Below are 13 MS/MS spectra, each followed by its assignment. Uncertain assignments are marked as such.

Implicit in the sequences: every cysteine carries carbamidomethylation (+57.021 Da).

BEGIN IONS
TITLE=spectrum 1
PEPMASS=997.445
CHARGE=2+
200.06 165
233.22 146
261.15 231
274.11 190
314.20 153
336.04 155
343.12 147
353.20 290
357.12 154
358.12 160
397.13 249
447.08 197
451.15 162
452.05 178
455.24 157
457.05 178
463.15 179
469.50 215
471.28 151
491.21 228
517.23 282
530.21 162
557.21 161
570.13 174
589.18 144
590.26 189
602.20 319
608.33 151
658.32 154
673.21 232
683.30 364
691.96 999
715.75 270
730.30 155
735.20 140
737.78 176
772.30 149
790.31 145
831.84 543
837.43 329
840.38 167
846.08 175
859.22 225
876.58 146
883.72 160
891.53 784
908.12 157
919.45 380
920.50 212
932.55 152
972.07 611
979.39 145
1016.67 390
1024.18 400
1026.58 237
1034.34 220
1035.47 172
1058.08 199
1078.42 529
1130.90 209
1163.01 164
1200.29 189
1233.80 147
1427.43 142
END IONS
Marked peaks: -
Proposed peptide: no confident match

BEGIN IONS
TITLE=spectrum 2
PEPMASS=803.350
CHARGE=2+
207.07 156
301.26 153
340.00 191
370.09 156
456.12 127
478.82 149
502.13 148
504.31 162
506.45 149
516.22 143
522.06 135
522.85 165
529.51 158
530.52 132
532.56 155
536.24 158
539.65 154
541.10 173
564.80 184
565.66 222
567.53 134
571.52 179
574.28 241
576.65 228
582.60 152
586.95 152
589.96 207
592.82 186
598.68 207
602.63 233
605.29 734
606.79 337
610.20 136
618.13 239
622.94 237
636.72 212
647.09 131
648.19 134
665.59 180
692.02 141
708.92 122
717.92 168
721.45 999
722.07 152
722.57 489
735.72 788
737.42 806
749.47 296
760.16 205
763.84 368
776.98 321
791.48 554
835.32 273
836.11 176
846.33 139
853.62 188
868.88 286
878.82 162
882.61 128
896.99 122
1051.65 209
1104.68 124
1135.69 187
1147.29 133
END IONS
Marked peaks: -
Proposed peptide: no peptide assigned

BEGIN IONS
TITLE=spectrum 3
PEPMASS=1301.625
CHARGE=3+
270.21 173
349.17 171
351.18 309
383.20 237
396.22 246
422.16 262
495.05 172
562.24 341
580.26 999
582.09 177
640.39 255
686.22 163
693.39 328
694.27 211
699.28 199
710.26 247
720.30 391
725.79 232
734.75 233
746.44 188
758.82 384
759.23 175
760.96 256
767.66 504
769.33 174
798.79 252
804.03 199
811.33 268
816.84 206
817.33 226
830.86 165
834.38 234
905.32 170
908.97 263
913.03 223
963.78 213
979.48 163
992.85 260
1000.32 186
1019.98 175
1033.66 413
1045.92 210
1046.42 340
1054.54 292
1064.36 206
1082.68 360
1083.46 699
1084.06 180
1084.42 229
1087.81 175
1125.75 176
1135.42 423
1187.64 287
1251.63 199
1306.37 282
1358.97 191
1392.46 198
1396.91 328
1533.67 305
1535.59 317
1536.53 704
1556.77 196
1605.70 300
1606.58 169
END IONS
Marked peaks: -
Proposed peptide: none found

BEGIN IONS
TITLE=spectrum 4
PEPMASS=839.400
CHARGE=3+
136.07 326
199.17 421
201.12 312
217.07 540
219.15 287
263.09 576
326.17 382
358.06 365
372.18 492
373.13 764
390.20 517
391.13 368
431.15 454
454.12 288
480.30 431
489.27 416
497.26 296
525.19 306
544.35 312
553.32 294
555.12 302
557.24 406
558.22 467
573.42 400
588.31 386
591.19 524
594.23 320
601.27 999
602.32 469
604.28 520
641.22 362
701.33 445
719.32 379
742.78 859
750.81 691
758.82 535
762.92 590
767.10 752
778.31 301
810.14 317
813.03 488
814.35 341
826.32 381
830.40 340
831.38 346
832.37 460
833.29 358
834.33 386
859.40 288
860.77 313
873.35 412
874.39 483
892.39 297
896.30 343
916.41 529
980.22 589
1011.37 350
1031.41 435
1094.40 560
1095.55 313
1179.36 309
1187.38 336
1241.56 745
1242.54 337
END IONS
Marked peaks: y3 = 390.20, y4 = 489.27, y5 = 602.32, y7 = 832.37, y9 = 1094.40, y10 = 1241.56, b15-NH3²⁺ = 892.39, Imm-Y = 136.07, y9+i = 1095.55, y10+i = 1242.54
Proposed peptide: QKYQGLEELDAFDFDDLVQDK (90%)
Modifications: none | Intensity explained: 16% | Source protein: FeS assembly ATPase SufC (Tery_4356, Q10WM6) | Residues: 126-146 | Residues whose order the peaks leave open: Q1-A11, D13-F14, Q19-K21

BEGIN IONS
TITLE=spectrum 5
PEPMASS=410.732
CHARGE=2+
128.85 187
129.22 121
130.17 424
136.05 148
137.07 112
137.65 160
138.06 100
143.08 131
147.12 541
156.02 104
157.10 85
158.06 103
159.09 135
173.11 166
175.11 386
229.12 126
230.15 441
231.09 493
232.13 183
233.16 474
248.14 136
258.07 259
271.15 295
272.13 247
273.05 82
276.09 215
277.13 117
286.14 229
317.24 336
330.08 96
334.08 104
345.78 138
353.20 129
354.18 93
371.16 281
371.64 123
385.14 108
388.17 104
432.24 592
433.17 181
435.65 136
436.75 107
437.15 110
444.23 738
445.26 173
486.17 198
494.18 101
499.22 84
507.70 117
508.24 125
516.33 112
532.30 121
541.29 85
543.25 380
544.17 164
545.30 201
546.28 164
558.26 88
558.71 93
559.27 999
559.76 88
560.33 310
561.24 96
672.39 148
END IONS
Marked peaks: -
Proposed peptide: no peptide assigned

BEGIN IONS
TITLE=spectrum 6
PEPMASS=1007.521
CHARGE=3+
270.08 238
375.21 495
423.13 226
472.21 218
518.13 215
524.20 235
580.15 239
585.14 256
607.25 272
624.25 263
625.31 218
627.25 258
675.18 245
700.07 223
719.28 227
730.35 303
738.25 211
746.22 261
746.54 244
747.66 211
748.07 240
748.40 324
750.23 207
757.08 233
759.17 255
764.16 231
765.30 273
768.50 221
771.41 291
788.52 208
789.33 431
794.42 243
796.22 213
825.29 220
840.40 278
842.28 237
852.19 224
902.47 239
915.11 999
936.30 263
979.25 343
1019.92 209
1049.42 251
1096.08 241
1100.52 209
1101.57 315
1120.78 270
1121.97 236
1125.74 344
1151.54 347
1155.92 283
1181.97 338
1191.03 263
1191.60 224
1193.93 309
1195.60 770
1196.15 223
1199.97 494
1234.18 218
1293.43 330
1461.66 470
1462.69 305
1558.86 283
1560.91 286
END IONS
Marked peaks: -
Proposed peptide: none found

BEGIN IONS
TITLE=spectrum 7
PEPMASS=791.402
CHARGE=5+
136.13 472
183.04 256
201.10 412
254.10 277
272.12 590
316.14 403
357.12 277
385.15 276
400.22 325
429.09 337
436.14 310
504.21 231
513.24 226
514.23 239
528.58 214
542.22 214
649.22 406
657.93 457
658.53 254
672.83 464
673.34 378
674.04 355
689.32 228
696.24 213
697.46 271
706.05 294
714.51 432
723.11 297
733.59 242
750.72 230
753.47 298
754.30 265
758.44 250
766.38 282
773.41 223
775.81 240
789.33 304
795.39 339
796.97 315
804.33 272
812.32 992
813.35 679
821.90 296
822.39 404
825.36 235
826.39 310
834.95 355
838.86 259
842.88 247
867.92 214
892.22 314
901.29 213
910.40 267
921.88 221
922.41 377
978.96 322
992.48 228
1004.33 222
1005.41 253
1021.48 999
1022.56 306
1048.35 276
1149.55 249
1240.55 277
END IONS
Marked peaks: -
Proposed peptide: unassigned

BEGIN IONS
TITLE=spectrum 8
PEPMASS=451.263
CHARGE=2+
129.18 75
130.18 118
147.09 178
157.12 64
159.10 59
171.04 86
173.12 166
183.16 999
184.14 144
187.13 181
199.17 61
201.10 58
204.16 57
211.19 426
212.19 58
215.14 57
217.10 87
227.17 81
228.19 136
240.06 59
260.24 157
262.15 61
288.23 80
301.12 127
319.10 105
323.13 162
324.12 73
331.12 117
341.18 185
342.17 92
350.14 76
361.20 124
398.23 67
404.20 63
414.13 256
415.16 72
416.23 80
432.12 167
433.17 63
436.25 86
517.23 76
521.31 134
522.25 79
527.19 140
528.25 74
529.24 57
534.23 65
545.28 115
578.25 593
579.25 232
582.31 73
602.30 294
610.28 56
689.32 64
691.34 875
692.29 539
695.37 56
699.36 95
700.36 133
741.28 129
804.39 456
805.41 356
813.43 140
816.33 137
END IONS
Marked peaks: -
Proposed peptide: none found

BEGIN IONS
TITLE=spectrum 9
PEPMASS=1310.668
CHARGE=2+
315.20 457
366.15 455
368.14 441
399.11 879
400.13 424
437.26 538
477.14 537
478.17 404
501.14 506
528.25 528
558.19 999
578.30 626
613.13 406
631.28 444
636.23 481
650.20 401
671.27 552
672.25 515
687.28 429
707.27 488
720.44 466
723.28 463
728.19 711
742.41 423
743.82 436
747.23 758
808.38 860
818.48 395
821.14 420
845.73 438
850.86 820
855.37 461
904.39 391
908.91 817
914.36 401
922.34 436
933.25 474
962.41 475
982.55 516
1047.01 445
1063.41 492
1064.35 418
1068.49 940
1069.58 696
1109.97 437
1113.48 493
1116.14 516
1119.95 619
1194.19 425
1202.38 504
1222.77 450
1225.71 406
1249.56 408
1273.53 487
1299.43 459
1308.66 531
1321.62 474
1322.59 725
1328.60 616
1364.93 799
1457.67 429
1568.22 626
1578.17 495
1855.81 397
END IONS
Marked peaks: -
Proposed peptide: unidentified

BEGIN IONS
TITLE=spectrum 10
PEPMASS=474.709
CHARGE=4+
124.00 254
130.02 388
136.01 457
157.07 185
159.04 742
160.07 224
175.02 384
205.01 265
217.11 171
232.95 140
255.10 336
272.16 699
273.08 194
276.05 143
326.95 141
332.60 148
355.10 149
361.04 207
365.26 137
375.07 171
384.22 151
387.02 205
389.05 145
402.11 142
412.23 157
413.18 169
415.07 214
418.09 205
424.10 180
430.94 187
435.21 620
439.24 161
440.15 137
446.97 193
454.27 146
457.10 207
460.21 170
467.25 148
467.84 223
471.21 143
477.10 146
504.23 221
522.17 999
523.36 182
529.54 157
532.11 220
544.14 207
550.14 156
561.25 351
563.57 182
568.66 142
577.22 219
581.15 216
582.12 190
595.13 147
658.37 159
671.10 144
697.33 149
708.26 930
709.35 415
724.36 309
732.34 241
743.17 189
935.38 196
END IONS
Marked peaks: -
Proposed peptide: not identified

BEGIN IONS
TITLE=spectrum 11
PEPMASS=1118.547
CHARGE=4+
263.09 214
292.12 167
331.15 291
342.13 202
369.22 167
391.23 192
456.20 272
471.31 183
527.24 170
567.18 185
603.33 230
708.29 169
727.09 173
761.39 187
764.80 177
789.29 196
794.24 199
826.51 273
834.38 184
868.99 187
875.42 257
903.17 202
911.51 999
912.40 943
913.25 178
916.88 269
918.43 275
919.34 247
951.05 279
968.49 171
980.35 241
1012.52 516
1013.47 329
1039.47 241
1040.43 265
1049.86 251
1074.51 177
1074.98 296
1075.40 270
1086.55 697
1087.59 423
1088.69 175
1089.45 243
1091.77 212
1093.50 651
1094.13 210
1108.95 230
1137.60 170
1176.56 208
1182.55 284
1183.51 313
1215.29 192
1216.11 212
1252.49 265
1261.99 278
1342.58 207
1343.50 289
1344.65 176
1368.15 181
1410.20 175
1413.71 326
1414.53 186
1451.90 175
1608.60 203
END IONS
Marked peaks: -
Proposed peptide: not identified

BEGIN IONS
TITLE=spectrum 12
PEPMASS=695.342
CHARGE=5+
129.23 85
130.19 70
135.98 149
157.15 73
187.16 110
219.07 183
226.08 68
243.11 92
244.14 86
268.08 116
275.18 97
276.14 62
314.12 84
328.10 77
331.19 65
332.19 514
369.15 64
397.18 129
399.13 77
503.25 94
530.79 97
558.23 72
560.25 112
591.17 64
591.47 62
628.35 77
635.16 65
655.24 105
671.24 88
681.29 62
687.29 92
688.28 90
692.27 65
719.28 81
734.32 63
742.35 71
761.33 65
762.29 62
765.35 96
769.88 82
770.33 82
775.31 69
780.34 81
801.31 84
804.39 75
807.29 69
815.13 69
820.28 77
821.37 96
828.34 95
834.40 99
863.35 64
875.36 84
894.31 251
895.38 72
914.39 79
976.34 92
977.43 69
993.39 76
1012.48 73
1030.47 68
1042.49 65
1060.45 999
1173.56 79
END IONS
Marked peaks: -
Proposed peptide: unknown

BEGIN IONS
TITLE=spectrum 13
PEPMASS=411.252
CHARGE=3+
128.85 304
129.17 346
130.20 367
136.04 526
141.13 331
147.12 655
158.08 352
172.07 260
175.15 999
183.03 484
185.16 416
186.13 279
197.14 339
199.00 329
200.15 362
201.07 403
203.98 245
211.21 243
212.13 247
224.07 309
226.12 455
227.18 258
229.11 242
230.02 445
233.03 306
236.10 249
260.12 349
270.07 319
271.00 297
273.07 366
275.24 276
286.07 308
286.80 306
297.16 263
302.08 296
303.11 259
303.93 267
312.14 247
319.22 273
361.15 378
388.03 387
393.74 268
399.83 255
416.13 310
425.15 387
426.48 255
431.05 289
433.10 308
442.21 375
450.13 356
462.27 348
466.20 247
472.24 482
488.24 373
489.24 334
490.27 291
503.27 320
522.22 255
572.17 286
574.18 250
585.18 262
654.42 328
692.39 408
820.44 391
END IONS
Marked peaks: y1 = 147.12, y2 = 260.12, y4 = 522.22, y6 = 692.39, y7 = 820.44, b6-H2O²⁺ = 297.16, a2 = 185.16
Proposed peptide: VIAQKAVDFLK (50%)

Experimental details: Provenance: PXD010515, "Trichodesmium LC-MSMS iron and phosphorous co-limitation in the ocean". Sampled organism(s): Trichodesmium erythraeum IMS101. Conditions of this sample: strain: IMS101. Peptides were generated by digestion with trypsin. Measured on Orbitrap Fusion. Fragment tolerance: 0.5 m/z.